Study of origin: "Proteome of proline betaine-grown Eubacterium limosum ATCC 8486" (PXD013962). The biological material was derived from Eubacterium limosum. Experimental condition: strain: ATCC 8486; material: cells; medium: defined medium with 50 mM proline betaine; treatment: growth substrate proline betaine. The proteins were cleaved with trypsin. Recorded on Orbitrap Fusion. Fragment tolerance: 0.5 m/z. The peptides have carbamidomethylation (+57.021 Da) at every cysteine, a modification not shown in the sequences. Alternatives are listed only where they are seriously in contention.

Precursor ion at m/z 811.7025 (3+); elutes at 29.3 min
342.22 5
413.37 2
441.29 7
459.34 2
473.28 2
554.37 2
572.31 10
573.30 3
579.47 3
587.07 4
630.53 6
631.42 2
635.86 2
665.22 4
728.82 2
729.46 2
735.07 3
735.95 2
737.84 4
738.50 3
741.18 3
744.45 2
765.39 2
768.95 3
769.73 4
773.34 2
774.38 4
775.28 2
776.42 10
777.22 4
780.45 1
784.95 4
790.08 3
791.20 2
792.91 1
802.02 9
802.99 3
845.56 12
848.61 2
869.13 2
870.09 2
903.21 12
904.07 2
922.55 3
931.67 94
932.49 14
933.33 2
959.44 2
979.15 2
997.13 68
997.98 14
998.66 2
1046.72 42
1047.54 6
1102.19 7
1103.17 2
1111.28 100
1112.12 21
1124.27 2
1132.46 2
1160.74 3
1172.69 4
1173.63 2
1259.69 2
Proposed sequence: IVEVMGDSGAGFIGNYSHCTYR
Estimated probability: 0.99
Could also be: none close
Modified residues: only the fixed ones; Formula: C105H157N29O34S2; Calculated monoisotopic mass: 2432.0889 Da; Intensity explained: 69%; Bonds covered: 11 of 21; Order not shown by the fragments: G11-I13, G14-R22
Fragment annotation:
342.22,b3
441.29,b4
572.31,b5
579.47,y9++
737.84,y12++
741.18,y20+++
744.45,b7
773.34,y13++
802.02,y14++
845.56,y15++
903.21,y16++
922.55,y17-H2O++
931.67,y17++
997.13,y18++
1046.72,y19++
1111.28,y20++
1160.74,y21++